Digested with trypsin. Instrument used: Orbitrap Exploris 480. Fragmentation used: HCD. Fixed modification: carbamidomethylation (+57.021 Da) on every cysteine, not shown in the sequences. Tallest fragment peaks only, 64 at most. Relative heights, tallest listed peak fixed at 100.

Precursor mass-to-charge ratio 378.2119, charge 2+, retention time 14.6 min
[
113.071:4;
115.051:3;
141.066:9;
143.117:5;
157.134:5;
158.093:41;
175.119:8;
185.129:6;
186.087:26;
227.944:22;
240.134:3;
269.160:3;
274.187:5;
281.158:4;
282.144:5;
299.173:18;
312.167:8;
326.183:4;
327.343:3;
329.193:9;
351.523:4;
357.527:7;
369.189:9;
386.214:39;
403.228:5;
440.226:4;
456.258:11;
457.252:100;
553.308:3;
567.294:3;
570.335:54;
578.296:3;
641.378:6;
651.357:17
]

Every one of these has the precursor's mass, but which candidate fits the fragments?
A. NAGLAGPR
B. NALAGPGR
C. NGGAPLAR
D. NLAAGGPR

B, which is NALAGPGR.

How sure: almost certain
Ion assignments:
157.13	int AL-CO
158.09	a2
175.12	y1
185.13	int AL
186.09	b2
281.16	b3-H2O
282.14	b3-NH3
299.17	b3
312.17	y3-NH3
329.19	y3
369.19	y4-NH3
386.21	y4
440.23	y5-NH3
457.25	y5
553.31	y6-NH3
570.34	y6
641.38	y7